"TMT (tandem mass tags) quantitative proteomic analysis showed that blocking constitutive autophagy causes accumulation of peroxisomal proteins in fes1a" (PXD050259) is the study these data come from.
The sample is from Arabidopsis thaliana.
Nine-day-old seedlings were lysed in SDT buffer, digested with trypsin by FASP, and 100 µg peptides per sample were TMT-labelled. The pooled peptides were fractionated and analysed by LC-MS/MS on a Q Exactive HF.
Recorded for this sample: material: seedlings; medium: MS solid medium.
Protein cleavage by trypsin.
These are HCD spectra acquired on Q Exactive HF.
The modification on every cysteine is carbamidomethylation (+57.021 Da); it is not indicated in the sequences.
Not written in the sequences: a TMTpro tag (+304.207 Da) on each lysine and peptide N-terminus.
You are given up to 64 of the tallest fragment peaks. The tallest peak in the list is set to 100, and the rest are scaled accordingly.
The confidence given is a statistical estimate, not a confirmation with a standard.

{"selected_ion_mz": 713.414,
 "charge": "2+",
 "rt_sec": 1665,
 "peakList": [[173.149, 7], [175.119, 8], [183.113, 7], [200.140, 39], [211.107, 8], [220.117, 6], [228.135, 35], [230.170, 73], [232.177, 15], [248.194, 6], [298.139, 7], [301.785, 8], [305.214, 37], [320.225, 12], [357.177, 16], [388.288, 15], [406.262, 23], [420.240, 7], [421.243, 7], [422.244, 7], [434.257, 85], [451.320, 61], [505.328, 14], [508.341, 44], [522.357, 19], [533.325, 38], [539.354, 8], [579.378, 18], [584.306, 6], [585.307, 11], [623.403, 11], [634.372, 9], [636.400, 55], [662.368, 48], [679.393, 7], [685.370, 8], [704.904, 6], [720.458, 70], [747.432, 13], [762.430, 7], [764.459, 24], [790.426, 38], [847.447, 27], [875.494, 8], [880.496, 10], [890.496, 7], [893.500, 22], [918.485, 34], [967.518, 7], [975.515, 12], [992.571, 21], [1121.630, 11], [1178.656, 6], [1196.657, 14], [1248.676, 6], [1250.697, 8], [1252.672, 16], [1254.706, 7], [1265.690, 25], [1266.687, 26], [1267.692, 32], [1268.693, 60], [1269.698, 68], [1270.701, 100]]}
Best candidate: EVEQGAGK (99%)
Modified residues: only the fixed ones | Monoisotopic mass: 1424.8120 Da | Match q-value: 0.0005 | Precursor neutral mass: 1424.813 Da
Peak annotations: cleaved tag at 305.214, VEQ internal at 357.177, a1 at 406.262, b1 at 434.257, y1 at 451.320, a2 at 505.328, y2 at 508.341, b2 at 533.325, y3 at 579.378, a3 at 634.372, y4 at 636.400, b3 at 662.368, prec-17(2+) at 704.904, y5-17 at 747.432, a4 at 762.430, y5 at 764.459, b4 at 790.426, b5 at 847.447, y6-18 at 875.494, a6 at 890.496, y6 at 893.500, b6 at 918.485, b7 at 975.515, y7 at 992.571